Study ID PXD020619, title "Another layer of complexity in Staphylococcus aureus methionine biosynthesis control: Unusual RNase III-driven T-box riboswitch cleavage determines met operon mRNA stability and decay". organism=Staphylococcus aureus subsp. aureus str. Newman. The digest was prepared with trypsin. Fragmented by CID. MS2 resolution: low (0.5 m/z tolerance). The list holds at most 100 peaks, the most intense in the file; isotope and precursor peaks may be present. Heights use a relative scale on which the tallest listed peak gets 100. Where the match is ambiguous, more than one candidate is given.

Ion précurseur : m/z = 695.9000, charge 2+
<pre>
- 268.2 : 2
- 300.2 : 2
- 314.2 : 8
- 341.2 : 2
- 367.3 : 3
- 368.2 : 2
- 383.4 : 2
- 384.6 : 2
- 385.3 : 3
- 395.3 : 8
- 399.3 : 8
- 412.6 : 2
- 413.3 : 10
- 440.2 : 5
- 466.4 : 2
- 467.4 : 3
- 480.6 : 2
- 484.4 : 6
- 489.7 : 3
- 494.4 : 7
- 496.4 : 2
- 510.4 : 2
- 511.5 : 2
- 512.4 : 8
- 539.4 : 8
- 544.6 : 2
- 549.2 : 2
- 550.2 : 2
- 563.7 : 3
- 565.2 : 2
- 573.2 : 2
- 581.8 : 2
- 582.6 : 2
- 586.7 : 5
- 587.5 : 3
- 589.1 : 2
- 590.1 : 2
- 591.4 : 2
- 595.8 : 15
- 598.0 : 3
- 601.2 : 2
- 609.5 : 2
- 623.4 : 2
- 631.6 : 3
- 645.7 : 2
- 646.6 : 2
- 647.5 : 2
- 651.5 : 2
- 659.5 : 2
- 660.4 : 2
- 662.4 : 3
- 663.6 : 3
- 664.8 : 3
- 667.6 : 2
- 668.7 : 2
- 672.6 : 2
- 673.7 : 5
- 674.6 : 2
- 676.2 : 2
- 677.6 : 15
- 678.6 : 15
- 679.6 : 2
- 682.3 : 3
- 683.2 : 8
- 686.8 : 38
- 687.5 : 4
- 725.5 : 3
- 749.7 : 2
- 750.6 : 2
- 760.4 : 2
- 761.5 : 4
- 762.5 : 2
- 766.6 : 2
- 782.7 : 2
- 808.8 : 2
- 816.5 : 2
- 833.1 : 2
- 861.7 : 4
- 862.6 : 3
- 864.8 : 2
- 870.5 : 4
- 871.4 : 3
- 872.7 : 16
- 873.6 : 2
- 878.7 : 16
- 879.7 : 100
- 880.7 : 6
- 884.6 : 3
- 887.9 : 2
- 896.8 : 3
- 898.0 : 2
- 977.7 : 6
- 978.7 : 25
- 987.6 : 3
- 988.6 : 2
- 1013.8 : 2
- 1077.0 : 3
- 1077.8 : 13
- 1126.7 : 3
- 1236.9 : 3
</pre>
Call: EAIVVPVYK[Label:13C(6)15N(2)]NDK[Label:13C(6)15N(2)]
Chance of being right: 99%
Chemical formula: C51[13C]12H103N11[15N]4O19 | Error: +1.1 ppm | Protein: D-alanine--D-alanyl carrier protein ligase (dltA, A6QFE3) | Residues: 408-419
Matched peaks:
- 879.7: y7
- 686.8: prec-18^2
- 978.7: y8
- 595.8: y10^2
- 1077.8: y9
- 413.3: b4
- 395.3: b4-18
- 512.4: b5
- 314.2: b3
- 494.4: b5-18
- 880.7: y7 isotope
- 484.4: a5
- 861.7: y7-18
- 367.3: y3-17
- 385.3: a4
- 609.5: b6
- 782.7: y6